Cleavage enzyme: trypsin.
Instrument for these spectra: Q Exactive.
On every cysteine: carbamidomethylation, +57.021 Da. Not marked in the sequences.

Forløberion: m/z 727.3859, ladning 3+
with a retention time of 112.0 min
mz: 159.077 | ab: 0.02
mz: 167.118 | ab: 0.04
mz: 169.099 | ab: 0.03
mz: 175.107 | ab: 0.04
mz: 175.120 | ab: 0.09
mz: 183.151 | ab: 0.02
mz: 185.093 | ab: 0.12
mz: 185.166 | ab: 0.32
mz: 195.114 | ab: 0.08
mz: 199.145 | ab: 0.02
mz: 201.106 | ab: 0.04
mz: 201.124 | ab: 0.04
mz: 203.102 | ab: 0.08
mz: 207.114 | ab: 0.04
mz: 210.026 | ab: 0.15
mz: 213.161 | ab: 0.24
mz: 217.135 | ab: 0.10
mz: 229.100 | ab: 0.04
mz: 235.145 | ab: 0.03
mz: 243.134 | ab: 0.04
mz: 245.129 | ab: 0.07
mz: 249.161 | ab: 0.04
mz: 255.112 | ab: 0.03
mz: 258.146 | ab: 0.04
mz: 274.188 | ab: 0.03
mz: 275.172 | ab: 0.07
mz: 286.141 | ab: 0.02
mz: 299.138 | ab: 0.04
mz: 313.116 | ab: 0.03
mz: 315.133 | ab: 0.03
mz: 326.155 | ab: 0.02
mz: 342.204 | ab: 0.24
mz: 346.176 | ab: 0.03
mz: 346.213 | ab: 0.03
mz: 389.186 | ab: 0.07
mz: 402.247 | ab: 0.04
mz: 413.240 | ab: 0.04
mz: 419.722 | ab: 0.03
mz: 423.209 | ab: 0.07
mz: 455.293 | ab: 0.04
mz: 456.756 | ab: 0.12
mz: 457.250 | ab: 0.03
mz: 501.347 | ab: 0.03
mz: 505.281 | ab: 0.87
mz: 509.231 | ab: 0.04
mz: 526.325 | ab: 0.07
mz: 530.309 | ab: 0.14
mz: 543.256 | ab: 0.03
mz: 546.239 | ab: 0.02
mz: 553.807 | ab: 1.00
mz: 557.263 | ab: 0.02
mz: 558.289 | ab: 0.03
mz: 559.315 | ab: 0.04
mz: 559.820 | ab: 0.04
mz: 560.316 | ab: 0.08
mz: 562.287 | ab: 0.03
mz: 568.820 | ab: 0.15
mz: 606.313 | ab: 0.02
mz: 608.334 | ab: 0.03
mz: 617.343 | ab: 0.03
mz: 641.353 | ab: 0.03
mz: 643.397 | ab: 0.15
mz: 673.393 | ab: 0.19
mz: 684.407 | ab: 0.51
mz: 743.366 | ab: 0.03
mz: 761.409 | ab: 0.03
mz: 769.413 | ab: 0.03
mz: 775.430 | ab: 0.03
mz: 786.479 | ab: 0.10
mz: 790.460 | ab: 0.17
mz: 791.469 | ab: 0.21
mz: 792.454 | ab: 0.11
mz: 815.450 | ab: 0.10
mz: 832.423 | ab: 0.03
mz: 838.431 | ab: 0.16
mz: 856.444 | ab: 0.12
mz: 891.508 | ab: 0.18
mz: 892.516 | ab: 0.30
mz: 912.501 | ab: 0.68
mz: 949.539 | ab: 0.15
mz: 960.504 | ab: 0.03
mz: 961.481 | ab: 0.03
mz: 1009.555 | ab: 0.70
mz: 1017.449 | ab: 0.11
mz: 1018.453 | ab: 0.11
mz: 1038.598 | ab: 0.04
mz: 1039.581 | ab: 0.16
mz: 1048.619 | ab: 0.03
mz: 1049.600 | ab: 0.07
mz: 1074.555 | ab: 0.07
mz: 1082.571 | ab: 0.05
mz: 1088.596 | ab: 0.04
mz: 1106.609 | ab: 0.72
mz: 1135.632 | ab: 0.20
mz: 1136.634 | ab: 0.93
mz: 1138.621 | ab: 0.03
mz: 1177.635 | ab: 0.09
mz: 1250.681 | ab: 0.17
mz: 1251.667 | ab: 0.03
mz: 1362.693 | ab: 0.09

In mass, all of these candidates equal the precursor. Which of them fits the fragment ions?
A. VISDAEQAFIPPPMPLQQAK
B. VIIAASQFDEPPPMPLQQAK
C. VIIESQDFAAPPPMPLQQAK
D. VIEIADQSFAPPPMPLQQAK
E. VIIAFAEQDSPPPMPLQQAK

Option D: VIEIADQSFAPPPMPLQQAK.

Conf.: firm
Labelled peaks: y(10)²⁺ at 553.807, y(9)²⁺ at 505.281, y(10) at 1106.609, y(9) at 1009.555, y(8) at 912.501, y(6) at 684.407, a(2) at 185.166, b(2) at 213.161, b(3) at 342.204, b(8)-H2O at 838.431, b(8) at 856.444, y(8)²⁺ at 456.756, y(7) at 815.450, y(11) at 1177.635, int PP at 195.114, int PPPM at 423.209, b(5) at 526.325, b(10) at 1074.555, int PM at 229.100, int PM-CO at 201.106, int IE at 243.134, int PP-CO at 167.118, b(4) at 455.293, y(2)-NH3 at 201.124, b(7) at 769.413, int ADQ at 315.133, y(3) at 346.213, y(14)-H2O²⁺ at 761.409, int AP at 169.099, b(6) at 641.353, int PPM at 326.155
Likely co-fragmented peptide: TTNPFTFLQQVR (2+, m/z 726.39): y(1) at 175.120, b(2) at 203.102, y(2) at 274.188, y(3) at 402.247, y(4) at 530.309, y(6) at 790.460, y(7) at 891.508, y(9) at 1135.632